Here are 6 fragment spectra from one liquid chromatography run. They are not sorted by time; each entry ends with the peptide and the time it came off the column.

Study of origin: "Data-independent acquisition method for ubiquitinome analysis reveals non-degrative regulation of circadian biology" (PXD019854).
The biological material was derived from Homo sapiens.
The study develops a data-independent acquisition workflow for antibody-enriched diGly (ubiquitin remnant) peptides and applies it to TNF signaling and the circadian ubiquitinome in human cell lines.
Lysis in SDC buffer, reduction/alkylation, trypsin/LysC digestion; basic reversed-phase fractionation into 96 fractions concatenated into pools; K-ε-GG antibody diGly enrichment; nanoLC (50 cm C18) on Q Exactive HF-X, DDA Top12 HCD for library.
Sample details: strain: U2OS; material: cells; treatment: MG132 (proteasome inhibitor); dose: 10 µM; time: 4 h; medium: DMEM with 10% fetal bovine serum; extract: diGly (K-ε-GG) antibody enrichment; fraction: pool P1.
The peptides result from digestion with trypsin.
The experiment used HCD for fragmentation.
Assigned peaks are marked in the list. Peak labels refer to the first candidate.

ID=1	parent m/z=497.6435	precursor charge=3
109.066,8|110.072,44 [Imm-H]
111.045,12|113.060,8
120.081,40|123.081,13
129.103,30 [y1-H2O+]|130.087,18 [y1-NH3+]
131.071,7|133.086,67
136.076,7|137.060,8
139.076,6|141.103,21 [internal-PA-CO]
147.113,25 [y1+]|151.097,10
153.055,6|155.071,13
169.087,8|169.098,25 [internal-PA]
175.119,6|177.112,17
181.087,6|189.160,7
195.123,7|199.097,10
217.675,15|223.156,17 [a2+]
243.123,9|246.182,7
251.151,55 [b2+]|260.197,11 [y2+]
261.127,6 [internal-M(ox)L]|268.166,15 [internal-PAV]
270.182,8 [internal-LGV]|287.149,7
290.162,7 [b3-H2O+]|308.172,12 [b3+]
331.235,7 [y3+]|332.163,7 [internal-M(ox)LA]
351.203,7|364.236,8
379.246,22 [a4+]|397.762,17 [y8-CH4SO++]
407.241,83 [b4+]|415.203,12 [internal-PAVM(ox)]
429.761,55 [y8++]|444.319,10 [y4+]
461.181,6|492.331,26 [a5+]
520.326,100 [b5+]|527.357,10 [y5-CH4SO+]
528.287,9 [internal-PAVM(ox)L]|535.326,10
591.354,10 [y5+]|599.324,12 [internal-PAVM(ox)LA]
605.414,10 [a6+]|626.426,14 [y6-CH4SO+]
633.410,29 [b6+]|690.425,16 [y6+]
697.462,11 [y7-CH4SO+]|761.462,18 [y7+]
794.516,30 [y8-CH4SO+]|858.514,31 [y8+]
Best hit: HLGVILPAVM(ox)LALK 0.99
RT: 88.2 min

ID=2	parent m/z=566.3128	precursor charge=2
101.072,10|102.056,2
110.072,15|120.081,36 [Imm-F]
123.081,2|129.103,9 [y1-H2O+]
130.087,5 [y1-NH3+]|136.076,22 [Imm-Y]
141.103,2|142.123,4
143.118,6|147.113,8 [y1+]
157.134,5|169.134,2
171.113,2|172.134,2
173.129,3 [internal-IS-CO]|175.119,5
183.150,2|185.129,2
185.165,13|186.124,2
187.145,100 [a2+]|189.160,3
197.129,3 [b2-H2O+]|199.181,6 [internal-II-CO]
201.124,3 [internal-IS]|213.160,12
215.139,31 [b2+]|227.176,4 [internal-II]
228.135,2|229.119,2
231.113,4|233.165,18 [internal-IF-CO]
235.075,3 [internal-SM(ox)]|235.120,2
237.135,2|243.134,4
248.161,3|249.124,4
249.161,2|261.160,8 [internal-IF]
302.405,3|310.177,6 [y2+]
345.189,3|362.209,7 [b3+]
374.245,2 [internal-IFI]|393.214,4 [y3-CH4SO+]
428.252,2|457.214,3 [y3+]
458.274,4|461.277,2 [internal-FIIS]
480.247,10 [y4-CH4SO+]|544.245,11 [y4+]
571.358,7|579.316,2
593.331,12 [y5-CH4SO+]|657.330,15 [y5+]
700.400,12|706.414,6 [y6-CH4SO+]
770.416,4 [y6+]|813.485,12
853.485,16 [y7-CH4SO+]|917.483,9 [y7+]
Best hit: TIFIISM(ox)YK 0.99
RT: 77.2 min

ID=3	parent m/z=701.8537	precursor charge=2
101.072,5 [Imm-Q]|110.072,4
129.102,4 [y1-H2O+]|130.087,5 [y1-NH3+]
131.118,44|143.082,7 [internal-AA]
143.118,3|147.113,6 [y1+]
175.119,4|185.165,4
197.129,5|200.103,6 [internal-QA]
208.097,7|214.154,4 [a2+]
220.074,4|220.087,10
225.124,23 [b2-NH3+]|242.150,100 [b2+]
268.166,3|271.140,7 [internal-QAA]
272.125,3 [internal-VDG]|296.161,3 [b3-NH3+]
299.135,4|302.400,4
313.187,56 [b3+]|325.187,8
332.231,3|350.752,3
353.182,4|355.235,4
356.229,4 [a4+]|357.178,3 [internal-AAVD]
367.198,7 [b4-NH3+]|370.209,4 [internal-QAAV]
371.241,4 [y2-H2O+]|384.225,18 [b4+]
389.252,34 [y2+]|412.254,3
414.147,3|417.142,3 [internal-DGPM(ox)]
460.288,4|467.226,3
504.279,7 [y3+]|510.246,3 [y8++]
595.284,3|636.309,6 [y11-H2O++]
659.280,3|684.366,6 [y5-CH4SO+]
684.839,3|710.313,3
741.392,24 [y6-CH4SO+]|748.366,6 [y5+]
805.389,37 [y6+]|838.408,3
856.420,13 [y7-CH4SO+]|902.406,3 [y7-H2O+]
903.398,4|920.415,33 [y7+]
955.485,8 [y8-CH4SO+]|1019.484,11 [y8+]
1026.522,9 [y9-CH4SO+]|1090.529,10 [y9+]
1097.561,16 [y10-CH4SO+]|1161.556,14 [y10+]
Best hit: LQAAVDGPM(ox)DK(gg)K 0.99
RT: 22.2 min

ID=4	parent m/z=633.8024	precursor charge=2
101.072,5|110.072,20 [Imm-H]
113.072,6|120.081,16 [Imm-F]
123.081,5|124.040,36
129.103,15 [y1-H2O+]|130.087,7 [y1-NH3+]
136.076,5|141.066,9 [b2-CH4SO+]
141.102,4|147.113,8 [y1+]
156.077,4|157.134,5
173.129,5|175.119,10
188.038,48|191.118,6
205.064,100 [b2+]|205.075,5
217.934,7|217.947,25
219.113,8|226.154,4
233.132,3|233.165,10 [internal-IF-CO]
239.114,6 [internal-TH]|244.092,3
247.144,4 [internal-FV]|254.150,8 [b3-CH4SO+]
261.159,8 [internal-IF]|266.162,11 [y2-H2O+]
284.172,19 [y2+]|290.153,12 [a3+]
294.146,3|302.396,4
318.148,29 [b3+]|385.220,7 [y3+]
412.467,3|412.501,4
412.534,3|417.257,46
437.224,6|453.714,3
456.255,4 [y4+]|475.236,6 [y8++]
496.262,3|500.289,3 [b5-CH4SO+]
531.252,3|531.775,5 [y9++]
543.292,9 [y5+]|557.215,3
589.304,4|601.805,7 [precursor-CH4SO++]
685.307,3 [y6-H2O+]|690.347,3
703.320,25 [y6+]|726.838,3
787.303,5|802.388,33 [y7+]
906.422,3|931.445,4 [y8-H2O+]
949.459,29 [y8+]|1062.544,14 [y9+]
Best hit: GM(ox)IFVC(cam)SATHK 0.99
RT: 33.2 min

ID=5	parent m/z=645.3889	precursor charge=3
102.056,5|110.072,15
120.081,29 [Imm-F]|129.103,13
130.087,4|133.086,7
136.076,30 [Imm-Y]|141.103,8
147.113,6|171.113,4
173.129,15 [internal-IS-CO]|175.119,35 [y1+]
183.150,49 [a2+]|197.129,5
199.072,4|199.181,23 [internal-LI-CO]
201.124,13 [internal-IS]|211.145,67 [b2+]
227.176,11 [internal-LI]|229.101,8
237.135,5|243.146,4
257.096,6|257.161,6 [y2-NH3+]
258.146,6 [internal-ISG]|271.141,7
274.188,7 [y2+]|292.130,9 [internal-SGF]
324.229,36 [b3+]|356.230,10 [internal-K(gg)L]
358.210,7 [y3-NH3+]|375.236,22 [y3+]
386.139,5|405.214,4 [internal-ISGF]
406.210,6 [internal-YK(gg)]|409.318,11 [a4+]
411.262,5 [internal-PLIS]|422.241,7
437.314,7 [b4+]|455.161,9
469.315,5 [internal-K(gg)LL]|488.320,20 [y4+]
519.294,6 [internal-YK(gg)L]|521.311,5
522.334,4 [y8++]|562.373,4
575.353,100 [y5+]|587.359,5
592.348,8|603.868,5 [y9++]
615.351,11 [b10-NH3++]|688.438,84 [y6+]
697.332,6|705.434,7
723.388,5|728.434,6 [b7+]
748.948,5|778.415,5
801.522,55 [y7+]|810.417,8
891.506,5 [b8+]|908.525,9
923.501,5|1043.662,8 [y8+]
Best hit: LPLISGFYK(gg)LLSITVR 0.99
RT: 105.9 min

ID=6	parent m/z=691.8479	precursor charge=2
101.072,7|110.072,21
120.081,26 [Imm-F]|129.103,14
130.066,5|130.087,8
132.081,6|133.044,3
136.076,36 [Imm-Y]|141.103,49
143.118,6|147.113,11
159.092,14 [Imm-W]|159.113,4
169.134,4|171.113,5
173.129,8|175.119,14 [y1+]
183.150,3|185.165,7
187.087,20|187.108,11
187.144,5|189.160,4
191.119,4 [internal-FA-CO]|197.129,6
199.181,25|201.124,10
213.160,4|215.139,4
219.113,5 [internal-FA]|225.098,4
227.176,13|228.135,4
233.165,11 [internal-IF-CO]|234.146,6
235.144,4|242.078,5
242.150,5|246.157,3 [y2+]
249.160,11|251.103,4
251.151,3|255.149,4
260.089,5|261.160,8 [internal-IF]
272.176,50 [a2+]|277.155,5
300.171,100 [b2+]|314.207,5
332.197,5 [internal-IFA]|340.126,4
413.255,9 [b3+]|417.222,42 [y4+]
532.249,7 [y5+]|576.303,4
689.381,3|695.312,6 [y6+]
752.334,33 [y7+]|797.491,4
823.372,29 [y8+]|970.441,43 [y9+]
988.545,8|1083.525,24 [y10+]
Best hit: LWIFAGYDGNAR 0.99
RT: 80.9 min